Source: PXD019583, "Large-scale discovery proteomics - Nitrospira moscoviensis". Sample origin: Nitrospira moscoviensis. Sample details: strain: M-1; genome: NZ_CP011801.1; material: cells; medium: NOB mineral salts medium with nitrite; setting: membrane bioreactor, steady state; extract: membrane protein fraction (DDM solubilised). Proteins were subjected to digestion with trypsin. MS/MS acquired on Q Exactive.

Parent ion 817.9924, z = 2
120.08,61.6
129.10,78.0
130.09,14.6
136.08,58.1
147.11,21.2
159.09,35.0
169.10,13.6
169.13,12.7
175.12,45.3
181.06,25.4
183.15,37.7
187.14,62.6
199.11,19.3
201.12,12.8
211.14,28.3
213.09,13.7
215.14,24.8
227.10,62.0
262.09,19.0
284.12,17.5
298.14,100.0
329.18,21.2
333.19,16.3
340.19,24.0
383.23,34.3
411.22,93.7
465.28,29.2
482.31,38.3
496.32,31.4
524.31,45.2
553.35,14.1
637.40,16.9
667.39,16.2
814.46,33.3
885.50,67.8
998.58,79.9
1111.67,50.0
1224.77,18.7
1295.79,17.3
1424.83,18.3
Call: IPEALILAFNAPPIR (0.90)
PTMs: none
Molecular formula: C78H127N19O19
Intensity explained: 68%
Bonds covered: 11 of 14
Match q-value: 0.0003
Species: Nitrospira moscoviensis
Measured neutral mass: 1633.970 Da
Order taken from the database: I1-P2, P12-I14
Annotated peaks: y1 (175.12) | y4 (482.31) | y5 (553.35) | y6 (667.39) | y7 (814.46) | y8 (885.50) | y9 (998.58) | y10 (1111.67) | y12 (1295.79) | y13 (1424.83) | b2 (211.14) | b3 (340.19) | b4 (411.22) | b5 (524.31) | b6 (637.40) | y4-NH3 (465.28) | a2 (183.15) | a4 (383.23) | a5 (496.32) | internal AP (169.10) | internal PE-CO (199.11) | internal PE (227.10) | internal PEA (298.14) | Imm-F (120.08)